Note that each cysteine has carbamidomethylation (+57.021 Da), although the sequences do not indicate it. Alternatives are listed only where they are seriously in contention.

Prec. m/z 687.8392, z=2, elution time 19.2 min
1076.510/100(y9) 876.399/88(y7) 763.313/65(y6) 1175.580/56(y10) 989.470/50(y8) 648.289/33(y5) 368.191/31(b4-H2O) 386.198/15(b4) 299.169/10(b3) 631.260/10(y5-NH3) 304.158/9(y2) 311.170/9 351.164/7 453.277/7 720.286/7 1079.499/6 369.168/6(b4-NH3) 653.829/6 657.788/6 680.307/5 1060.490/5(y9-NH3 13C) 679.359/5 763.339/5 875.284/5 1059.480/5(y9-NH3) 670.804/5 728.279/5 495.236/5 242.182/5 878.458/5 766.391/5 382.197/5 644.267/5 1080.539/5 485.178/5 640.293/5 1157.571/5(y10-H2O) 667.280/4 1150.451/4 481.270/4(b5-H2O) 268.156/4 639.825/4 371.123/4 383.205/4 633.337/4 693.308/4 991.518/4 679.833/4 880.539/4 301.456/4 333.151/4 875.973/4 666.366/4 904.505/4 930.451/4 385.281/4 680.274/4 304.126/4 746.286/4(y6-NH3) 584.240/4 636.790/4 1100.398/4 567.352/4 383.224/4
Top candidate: AQVSIIDNTEER
Match probability: 0.99
Alternative assignments: none in contention
PTMs: none
Molecular formula: C56H95N17O23
Calculated monoisotopic mass: 1373.6787 Da
Precursor mass error: -10.8 ppm
Explained intensity: 69%
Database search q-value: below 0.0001

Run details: Conditions of this sample: organism: Macaca fascicularis; material: sperm. The proteins underwent trypsin digestion. Mass spectrometer: timsTOF Pro.